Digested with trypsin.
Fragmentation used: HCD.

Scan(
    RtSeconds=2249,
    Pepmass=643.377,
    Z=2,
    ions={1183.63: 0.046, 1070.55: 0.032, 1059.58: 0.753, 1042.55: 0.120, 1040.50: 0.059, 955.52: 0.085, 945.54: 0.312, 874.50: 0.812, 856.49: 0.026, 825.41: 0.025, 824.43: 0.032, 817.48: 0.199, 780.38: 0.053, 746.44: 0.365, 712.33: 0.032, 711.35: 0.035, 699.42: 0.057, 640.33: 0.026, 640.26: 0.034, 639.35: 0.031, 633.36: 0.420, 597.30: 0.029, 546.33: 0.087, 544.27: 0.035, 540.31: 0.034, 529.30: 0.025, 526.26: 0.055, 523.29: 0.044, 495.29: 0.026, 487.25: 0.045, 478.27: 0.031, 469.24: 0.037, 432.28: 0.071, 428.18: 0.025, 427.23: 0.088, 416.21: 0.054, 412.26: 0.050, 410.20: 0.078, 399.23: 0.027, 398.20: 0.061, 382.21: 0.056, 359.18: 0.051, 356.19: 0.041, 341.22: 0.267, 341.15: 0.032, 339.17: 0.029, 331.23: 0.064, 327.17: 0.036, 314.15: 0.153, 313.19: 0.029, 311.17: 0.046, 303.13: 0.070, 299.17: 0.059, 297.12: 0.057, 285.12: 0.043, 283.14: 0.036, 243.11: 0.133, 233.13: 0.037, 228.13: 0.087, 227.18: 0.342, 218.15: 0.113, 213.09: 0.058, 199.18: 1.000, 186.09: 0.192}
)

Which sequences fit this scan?
1. LINAGAISNTIAK (firm, 99%)

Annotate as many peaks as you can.
199.18 = a_2, 874.50 = y_9, 1059.58 = y_11, 633.36 = y_6, 746.44 = y_7, 227.18 = b_2, 945.54 = y_10, 341.22 = b_3, 817.48 = y_8, 186.09 = int(NA), 314.15 = int(NAGA), 243.11 = int(NAG), 1042.55 = y_11-NH3, 218.15 = y_2, 546.33 = y_5, 228.13 = int(IN), 955.52 = b_10, 432.28 = y_4, 303.13 = int(SNT), 331.23 = y_3, 299.17 = int(INA), 416.21 = int(ISNT), 412.26 = b_4, 523.29 = b_6-NH3, 285.12 = int(SNT-H2O), 356.19 = int(INAG), 540.31 = b_6, 313.19 = int(AGAI), 856.49 = y_9-H2O, 529.30 = y_5-NH3

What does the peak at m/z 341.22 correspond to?
At m/z 341.22: b_3, corresponding to the first 3 residues (LIN), charge 1+.

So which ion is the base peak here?
The ion at m/z 199.18 is a_2, corresponding to the first 2 residues (LI), charge 1+, minus CO.

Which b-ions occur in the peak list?
b2, b3, b4, b6 and b10.